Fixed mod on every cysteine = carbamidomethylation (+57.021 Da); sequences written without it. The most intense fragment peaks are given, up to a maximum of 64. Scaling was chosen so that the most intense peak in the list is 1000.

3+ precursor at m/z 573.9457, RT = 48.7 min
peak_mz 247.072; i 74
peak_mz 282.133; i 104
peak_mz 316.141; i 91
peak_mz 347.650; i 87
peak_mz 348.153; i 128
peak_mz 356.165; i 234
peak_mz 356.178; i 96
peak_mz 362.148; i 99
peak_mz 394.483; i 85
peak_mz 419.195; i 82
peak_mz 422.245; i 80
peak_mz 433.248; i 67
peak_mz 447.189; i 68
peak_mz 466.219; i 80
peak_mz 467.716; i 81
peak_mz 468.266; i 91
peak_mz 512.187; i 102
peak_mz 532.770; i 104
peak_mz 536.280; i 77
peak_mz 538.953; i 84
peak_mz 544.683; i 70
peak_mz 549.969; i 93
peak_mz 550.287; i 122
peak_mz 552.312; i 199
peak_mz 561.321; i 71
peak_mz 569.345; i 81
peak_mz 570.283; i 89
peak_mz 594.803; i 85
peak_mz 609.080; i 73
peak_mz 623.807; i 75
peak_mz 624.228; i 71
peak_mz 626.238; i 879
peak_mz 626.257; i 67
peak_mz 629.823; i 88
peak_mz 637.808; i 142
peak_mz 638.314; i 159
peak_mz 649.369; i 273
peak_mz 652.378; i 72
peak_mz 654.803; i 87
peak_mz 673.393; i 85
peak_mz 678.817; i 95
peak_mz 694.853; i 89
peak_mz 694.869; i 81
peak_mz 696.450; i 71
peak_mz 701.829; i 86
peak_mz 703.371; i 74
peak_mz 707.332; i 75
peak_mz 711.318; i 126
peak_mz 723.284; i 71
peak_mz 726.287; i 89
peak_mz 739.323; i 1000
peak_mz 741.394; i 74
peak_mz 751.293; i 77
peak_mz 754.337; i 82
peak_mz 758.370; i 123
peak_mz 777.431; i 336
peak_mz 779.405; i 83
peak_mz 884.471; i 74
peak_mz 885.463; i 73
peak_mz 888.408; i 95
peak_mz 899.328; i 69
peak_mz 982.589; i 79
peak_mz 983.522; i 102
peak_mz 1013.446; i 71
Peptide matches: {"MDHQNIPPLNNLQW": "98%"}
Modifications: none
Calculated mass: 1718.8199 Da
Precursor mass error: -2.7 ppm
Matched intensity: 36%
Protein's organism: Homo sapiens
Observed mass: 1718.815 Da
Specificity: one end was not made by the enzyme
Order not fixed by the main ion series: M1-D2, H3-Q4, P8-N11, L12-Q13
Peaks accounted for: b2+ 247.072, internal NIPP 422.245, b4+ 512.187, b5+ 626.238, b11++ 637.808, b11++ iso1 638.314, internal PPLNNL 649.369, b6+ 739.323, b13++ 758.370, y7+ 884.471

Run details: Organisms in this study: Homo sapiens and Sus scrofa domesticus. Enzyme used for proteolysis: trypsin. The instrument was Bruker Daltonics timsTOF series.